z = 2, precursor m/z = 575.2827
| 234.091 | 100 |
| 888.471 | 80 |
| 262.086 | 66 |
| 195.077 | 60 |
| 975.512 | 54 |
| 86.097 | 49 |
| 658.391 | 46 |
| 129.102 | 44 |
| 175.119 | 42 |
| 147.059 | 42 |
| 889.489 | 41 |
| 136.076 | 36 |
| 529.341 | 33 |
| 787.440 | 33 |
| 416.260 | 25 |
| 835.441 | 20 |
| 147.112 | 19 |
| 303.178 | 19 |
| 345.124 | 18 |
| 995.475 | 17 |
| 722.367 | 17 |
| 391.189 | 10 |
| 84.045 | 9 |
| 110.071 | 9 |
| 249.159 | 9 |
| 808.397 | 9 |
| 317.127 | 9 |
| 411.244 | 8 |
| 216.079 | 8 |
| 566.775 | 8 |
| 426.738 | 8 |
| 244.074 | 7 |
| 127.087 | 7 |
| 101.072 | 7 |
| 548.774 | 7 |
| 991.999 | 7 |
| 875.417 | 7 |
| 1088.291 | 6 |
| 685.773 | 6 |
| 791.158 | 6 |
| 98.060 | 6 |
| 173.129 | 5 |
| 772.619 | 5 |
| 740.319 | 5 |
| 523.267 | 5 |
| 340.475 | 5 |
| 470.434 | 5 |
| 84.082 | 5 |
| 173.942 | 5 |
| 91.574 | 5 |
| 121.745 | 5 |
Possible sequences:
- (+43.01)-MSTEEIIQR, probability 99%
Modifications: carbamylation on the N-terminus
Formula: C46H80N14O18S
Error: +1.1 ppm
Intensity explained: 60%
Bonds covered: 8 of 8
Species: Homo sapiens
Fragment matches: E-H2O immonium = 84.045, L/I immonium = 86.097, Q immonium = 101.072, a1 = 147.059, y1 = 175.119, a2 = 234.091, b2-H2O = 244.074, b2 = 262.086, y2 = 303.178, b3-H2O = 345.124, y3 = 416.260, y4 = 529.341, p-NH3++ = 566.775, y5 = 658.391, y6 = 787.440, y7 = 888.471, y8 = 975.512

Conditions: Sample origin: Homo sapiens. Sample conditions: strain: OVCAR3; material: exosomes from cell culture; health: epithelial ovarian cancer; method: Q Exactive LC-MS/MS. Digestion enzyme: trypsin. The data were collected using HCD fragmentation.